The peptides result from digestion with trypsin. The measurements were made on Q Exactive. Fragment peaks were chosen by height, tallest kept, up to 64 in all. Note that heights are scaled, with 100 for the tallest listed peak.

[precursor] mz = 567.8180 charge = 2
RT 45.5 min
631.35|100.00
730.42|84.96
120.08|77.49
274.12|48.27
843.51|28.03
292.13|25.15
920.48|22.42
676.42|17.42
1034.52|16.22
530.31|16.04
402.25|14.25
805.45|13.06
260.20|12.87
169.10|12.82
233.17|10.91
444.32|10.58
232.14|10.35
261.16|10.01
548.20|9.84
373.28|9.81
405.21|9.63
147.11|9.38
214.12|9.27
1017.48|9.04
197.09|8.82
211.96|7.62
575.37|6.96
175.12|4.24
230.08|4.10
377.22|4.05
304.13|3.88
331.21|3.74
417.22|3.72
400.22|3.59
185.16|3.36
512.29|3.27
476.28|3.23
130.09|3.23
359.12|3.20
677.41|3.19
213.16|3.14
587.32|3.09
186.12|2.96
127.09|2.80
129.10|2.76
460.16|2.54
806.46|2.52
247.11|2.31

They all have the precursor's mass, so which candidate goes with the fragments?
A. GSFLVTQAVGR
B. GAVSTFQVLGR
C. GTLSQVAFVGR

A, which is GSFLVTQAVGR. Match counts for b and y ions: 10 for A, 2 for B and 3 for C.

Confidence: high, 99%
Peak identities: F immonium = 120.08, y1 = 175.12, y2 = 232.14, int(FL-CO) = 233.17, int(FL) = 261.16, b3-H2O = 274.12, b3 = 292.13, y3 = 331.21, a4 = 377.22, int(VTQA) = 400.22, y4 = 402.25, b4 = 405.21, y5 = 530.31, b6-H2O = 587.32, y6 = 631.35, y7 = 730.42, y8 = 843.51
Probably co-isolated: VNDETMALLK [z=2] - y1 = 147.11, b2 = 214.12, y2 = 260.20, y3 = 373.28, y4 = 444.32, y7 = 805.45, y8 = 920.48, y9 = 1034.52